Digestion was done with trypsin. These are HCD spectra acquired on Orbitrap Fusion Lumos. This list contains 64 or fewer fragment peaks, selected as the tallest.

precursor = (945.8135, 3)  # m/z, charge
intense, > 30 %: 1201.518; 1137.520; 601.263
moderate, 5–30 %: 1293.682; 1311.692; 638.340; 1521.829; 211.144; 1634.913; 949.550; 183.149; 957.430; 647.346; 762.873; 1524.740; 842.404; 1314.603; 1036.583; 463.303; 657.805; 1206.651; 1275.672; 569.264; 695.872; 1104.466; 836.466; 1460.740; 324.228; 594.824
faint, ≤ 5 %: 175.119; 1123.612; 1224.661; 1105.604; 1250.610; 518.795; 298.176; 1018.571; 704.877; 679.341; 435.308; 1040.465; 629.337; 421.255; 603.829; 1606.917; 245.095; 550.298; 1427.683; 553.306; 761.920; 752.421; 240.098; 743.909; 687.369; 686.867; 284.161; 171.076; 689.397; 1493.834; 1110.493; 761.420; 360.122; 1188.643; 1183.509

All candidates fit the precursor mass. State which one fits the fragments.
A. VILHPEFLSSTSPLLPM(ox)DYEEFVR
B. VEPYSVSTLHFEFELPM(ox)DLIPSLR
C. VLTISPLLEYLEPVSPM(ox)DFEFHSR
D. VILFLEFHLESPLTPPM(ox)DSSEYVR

A.

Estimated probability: 99%
Fragment ions: 175.119: y1; 183.149: int(PL-28); 211.144: int(PL); 245.095: int(PM(ox)); 298.176: int(SPL); 324.228: int(PLL); 360.122: int(PM(ox)D); 421.255: y3; 435.308: a4; 463.303: b4; 518.795: b9^2; 550.298: y4; 553.306: b10-18^2; 569.264: y9-64^2; 601.263: y9^2; 603.829: b11-18^2; 647.346: b12-18^2; 657.805: y10^2; 679.341: y5; 689.397: b6; 695.872: b13-18^2; 704.877: b13^2; 752.421: b14-18^2; 761.420: b14^2; 761.920: b14^2 iso1; 762.873: y12^2; 836.466: b7; 842.404: y6; 949.550: b8; 957.430: y7; 1018.571: b9-18; 1036.583: b9; 1040.465: y8-64; 1104.466: y8; 1105.604: b10-18; 1123.612: b10; 1137.520: y9-64; 1183.509: y9-18; 1201.518: y9; 1206.651: b11-18; 1224.661: b11; 1250.610: y10-64; 1293.682: b12-18; 1311.692: b12; 1314.603: y10; 1427.683: y11; 1460.740: y12-64; 1493.834: a14; 1521.829: b14; 1524.740: y12; 1606.917: a15; 1634.913: b15